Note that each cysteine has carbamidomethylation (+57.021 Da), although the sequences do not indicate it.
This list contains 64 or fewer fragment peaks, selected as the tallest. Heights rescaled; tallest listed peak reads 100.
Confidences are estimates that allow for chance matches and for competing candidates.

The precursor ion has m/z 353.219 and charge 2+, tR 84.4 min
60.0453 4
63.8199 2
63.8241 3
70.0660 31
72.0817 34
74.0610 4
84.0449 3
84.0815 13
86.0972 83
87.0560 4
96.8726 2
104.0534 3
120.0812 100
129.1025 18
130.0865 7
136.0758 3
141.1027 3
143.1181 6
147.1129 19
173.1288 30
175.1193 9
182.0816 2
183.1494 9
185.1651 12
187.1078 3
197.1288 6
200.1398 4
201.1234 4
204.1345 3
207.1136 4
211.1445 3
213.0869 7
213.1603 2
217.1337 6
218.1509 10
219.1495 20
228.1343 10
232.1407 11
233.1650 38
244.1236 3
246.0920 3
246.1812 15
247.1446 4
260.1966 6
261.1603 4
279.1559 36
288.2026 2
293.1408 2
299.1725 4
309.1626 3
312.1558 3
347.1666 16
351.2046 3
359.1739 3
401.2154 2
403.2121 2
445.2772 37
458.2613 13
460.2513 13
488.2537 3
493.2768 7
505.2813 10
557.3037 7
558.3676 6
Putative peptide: FIGGIAK, probability 85%
Modified residues: none
Bonds covered: 4 of 6
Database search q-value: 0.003
Precursor neutral mass: 704.423 Da
Residues the ladder does not order: G3-I5
Explained peaks:
| m/z | ion |
|---|---|
| 120.0812 | immonium F |
| 86.0972 | immonium L/I |
| 233.1650 | a2 |
| 445.2772 | y5 |
| 147.1129 | y1 |
| 129.1025 | y1-H2O |
| 84.0815 | immonium K-NH3 |
| 218.1509 | y2 |
| 228.1343 | internal IGG |
| 130.0865 | y1-NH3 |
| 558.3676 | y6 |
| 299.1725 | internal GGIA |
| 201.1234 | y2-NH3 |
| 261.1603 | b2 |
| 200.1398 | y2-H2O |

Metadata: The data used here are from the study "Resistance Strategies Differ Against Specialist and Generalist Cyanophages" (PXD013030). Sample conditions: organism: Synechococcus; treatment: cyanophage infection. Proteolysis: trypsin. Instrument: Q Exactive; fragmentation: HCD.